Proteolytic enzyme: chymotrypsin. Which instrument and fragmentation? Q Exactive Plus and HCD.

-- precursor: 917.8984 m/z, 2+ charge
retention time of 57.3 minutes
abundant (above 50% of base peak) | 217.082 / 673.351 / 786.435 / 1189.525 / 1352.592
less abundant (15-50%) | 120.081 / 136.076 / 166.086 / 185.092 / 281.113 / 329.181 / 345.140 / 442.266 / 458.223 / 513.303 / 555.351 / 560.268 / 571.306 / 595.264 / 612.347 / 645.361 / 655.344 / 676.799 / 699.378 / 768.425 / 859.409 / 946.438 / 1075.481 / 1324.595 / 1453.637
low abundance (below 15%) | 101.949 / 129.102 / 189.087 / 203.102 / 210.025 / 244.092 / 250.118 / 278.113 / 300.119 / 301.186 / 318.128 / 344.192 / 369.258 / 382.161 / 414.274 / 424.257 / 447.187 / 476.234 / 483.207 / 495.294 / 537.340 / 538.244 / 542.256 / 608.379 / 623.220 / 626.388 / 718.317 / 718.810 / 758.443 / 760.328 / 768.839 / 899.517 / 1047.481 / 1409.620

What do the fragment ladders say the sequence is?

Given a precursor m/z of 917.8984 and a charge of 2+, the neutral mass equals 1833.782 Da.

y series, reading in from the C-terminus, initial value water plus a proton (19.018):
y1 166.086: +147.068 = F
y2 281.113: +115.027 = D
y3 382.161: +101.048 = T
y4 483.207: +101.046 = T
The gap from the last y ion to the whole peptide (MH+) is 1351.58, which corresponds to an unresolved gap

b ions in order from the N-terminus, measured from a proton (1.007):
b? 369.258: +368.251 = an unresolved gap
b? 612.347: +243.089 = a gap, perhaps D + Q, or E + N, or G + W
b? 699.378: +87.031 = S
b? 859.409: +160.031 = C(+57.02)
b? 946.438: +87.029 = S
b? 1075.481: +129.043 = E
b? 1189.525: +114.044 = N
b? 1352.592: +163.067 = Y
b? 1453.637: +101.045 = T
From the final b ion to the full peptide (MH+, water subtracted): 363.14 = an unresolved gap

Result: [368.251 Da][243.089 Da]SC(+57.02)SENYTTDF, incomplete where a mass is shown.

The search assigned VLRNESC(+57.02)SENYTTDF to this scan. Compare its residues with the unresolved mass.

The gap of 368.251 is VLR, calculated 368.254.
The gap of 243.089 is NE, calculated 243.086.
Peptide mass: 1833.784 Da (calculated).

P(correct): 99%
Identified fragments: 1189.525 [b10] | 217.082 [internal-ES] | 1352.592 [b11] | 281.113 [y2] | 136.076 [imm(Y)] | 1075.481 [b9] | 676.799 [b11 2+] | 1324.595 [a11] | 166.086 [y1] | 595.264 [b10 2+] | 859.409 [b7] | 1453.637 [b12] | 120.081 [imm(F)] | 612.347 [b5] | 699.378 [b6] | 185.092 [internal-TT-H2O] | 946.438 [b8] | 318.128 [internal-TTD] | 300.119 [internal-TTD-H2O] | 718.810 [b12-NH3 2+] | 189.087 [internal-ES-CO] | 382.161 [y3] | 203.102 [internal-TT] | 483.207 [y4] | 278.113 [internal-NY] | 768.839 [b13-H2O 2+] | 538.244 [b9 2+] | 718.317 [b12-H2O 2+] | 1047.481 [a9] | 369.258 [b3] | 244.092 [internal-NE] | 250.118 [internal-NY-CO]